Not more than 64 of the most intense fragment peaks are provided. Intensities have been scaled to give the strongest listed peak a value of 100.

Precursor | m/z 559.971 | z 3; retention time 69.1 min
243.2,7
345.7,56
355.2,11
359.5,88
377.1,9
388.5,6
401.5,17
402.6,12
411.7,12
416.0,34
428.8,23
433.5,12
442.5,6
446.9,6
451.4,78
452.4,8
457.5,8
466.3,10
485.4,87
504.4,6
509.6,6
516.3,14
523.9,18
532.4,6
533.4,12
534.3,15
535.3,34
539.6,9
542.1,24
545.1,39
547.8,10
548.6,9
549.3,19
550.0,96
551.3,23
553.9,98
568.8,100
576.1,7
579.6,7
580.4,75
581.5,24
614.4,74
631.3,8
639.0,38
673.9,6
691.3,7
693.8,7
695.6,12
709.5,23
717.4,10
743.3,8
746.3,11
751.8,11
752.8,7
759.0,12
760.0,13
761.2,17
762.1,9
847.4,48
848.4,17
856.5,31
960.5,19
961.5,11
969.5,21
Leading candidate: (tmtpro)-DC(cam)YLLEEK(tmtpro)
Estimated confidence: probable, 85%
Other possibilities: (tmtpro)-QFHLTDDDLLR with an M+1 precursor - outside chance, 10%
More than one peptide fits the precursor and some of the fragments.
PTMs: a TMTpro tag on the N-terminus, carbamidomethylation on C2 and a TMTpro tag on K8 | Elemental formula: C62[13C]14H122N12[15N]4O23S | Calculated monoisotopic mass: 1676.8941 Da | Explained intensity: 37% | Cleavages seen: 5 of 7 | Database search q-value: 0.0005 | Protein: Afadin- and alpha-actinin-binding protein (SSX2IP, Q9Y2D8) | Protein positions: 422-429 | Protein's organism: Homo sapiens
Peaks accounted for under the best match:
* 451.4 = y1
* 580.4 = y2
* 709.5 = y3
* 355.2 = y3++
* 411.7 = y4++
* 743.3 = b3
* 856.5 = b4
* 428.8 = b4++
* 969.5 = b5
* 485.4 = b5++
* 614.4 = b7++
* 550.0 = y6++ or b6++
* 452.4 = y1 M+1
* 581.5 = y2 M+1

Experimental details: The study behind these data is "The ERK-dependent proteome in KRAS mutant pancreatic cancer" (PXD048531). Sample from Homo sapiens. Urea lysis, reduction/alkylation, LysC/trypsin digestion, TMTpro 16-plex labelling, high-pH RP fractionation (24 proteome fractions; Fe-NTA then TiO2 phosphoenrichment), nanoLC C18 120 min on Orbitrap Fusion Lumos, SPS-MS3 for proteome, HCD MS2 for phosphoproteome. Experimental condition: material: cultured cells; health: pancreatic ductal adenocarcinoma (KRAS mutant); extract: total peptides (global proteome); multiplexed conditions: SCH772984 1 uM vs vehicle (DMSO), 1 h and 24 h; fraction: 15. Peptides were generated by digestion with trypsin. Instrument used: Orbitrap Fusion Lumos. Fragmentation used: CID. Fragment tolerance: 0.5 m/z.